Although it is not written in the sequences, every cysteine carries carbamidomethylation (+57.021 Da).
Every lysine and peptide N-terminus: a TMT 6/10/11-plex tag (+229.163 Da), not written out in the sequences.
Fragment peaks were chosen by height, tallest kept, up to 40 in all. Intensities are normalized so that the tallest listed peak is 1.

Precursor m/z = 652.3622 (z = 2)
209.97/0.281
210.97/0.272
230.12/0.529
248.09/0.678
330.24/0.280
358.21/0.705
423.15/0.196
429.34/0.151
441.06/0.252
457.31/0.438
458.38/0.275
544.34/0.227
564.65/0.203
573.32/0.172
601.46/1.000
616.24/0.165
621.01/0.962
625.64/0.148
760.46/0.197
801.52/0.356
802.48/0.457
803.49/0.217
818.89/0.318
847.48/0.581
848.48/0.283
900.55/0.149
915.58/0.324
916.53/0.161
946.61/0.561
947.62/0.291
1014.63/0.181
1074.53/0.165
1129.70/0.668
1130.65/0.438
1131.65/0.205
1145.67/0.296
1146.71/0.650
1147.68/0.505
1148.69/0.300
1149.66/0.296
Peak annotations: 760.46 [y7], 847.48 [y8], 946.61 [y9], 358.21 [b1], 457.31 [b2], 544.34 [b3], 601.46 [b4], 802.48 [b6], 915.58 [b7], 1014.63 [b8], 1129.70 [b9], 330.24 [a1], 429.34 [a2], 573.32 [a4], 803.49 [b6 isotope], 848.48 [y8 isotope], 916.53 [b7 isotope], 947.62 [y9 isotope], 1130.65 [b9 isotope]
Match: QVSGSNLVDR
Chance of being right: 99%
Other candidates: n/a
Chemical formula: C51[13C]4H95N16[15N]O19
Matched intensity: 50%
Cleavages seen: 8 of 9
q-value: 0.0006
Protein match: Calmodulin (PCAL00307_LOCUS14766, A0A7S3ZZN5)
Protein's organism: Pelagomonas calceolata
Observed mass: 1302.710 Da

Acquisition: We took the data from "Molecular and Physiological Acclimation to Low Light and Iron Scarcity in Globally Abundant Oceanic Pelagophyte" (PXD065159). This one is from Pelagomonas calceolata. Sample conditions: strain: CCMP1756; material: cells; medium: Aquil synthetic seawater; mixed conditions: iron replete, deplete and resupply at high and low light, day and night, plus pooled reference; fraction: 4. Protein digestion was performed with trypsin. Acquired on LTQ Orbitrap Velos with CID. Fragments were measured at unit resolution, so match them within 0.5 m/z.